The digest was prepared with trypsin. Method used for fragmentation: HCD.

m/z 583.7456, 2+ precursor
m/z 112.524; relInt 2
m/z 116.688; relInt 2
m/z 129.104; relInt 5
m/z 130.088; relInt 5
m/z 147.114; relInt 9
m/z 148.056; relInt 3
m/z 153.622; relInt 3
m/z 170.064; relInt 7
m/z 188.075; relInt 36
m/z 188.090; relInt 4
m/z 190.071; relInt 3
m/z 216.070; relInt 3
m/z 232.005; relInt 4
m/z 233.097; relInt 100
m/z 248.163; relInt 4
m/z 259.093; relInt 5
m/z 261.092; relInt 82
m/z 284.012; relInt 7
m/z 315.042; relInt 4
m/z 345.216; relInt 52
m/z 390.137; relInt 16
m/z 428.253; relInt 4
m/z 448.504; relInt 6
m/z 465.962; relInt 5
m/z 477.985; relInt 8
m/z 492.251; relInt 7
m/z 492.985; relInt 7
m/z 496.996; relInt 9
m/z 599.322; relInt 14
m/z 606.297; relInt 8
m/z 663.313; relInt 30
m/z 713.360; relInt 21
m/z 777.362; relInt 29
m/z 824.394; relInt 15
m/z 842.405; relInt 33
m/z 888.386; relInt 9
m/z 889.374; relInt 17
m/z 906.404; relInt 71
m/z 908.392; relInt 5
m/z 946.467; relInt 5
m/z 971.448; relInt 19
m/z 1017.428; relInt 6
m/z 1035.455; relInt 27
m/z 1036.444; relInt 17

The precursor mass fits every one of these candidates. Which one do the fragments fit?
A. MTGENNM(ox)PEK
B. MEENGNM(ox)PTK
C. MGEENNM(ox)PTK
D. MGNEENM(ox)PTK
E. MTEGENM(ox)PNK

B.

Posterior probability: 99%
Peak identities:
m/z 147.11: y1
m/z 248.16: y2
m/z 345.22: y3
m/z 492.25: y4
m/z 606.30: y5
m/z 663.31: y6
m/z 777.36: y7
m/z 906.40: y8
m/z 1035.46: y9
m/z 261.09: b2
m/z 390.14: b3
m/z 129.10: y1-H2O
m/z 130.09: y1-NH3
m/z 428.25: y4-CH4SO
m/z 599.32: y6-CH4SO
m/z 713.36: y7-CH4SO
m/z 842.41: y8-CH4SO
m/z 888.39: y8-H2O
m/z 889.37: y8-NH3
m/z 971.45: y9-CH4SO
m/z 1017.43: y9-H2O
m/z 233.10: a2
m/z 259.09: int EE